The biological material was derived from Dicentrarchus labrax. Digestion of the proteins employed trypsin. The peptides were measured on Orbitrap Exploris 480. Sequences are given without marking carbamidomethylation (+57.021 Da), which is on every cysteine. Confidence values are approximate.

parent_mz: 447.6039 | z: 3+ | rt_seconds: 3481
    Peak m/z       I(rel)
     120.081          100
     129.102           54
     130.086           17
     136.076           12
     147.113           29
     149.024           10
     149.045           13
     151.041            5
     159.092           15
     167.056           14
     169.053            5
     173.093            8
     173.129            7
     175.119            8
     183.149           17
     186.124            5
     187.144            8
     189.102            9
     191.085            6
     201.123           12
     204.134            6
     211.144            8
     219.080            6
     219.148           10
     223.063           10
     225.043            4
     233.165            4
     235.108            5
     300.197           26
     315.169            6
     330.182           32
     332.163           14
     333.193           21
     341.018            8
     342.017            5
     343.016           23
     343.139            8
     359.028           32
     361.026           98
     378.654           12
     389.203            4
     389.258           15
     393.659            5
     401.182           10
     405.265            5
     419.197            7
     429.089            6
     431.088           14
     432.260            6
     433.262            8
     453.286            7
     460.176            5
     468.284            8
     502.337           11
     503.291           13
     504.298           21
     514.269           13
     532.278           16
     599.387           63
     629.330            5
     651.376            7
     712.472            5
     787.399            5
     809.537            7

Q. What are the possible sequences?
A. M(+15.99)AISLPLPLGGKK (99%)

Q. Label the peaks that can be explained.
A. 147.11 y1; 389.26 y4; 502.34 y5; 599.39 y6; 300.20 y6++; 712.47 y7; 809.54 y8; 405.27 y8++; 219.08 b2; 332.16 b3; 419.20 b4; 532.28 b5; 629.33 b6; 129.10 y1-H2O; 130.09 y1-NH3; 453.29 y9-NH3++; 401.18 b4-H2O; 468.28 b5-CH4SO; 514.27 b5-H2O; 191.09 a2

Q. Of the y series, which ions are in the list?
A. y1, y4, y5, y6, y7 and y8.

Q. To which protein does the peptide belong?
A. Apolipoprotein Ba (apoba, A0A8C4DSJ0), residues 1271 to 1283.

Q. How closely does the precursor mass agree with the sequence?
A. Referenced to the computed m/z of 447.6039, the error is +0.1 ppm.